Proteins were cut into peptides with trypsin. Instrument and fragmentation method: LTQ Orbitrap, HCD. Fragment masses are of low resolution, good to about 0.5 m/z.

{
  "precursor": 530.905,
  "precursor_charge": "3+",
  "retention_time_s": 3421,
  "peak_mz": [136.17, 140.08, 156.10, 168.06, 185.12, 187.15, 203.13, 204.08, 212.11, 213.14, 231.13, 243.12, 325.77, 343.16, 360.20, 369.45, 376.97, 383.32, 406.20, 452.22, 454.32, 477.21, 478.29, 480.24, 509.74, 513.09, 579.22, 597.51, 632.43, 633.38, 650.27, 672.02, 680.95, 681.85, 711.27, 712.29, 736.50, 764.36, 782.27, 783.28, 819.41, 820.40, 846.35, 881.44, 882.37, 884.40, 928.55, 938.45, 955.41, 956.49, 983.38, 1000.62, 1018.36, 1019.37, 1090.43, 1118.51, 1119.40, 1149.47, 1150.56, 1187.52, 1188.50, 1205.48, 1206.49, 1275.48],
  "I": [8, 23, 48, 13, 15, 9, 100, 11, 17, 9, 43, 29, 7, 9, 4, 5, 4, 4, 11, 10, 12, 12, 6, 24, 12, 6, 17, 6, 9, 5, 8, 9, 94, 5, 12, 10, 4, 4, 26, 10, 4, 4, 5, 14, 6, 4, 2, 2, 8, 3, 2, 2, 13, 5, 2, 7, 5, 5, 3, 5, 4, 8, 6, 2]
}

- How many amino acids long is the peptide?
  It has 14 residues.

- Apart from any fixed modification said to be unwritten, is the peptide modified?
  No.

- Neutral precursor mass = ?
  By the relation M = (m/z − 1.00728) × 3, M is 1589.693 Da.

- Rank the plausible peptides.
  TEPNMHVASFAYSH (99%)

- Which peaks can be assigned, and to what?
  {"y1 +H": 156.10, "y2 +S": 243.12, "y3 +Y": 406.20, "y4 +A": 477.21, "y6 +SF": 711.27, "y7 +A": 782.27, "y8 +V": 881.44, "y9 +H": 1018.36, "y9(2+)": 509.74, "y10 +M": 1149.47, "y11(2+) +N": 632.43, "y12(2+) +P": 680.95, "y12(3+)": 454.32, "b2 +TE": 231.13, "y7-H2O": 764.36, "y12-H2O(2+)": 672.02, "y13-H2O(2+)": 736.50, "a2": 203.13, "immonium Y": 136.17, "y7 iso1": 783.28, "y8 iso1": 882.37, "y9 iso1": 1019.37, "y10 iso1": 1150.56}

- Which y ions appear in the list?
  y1, y2, y3, y4, y6, y7, y8, y9, y10, y11 and y12.

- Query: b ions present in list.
  b2.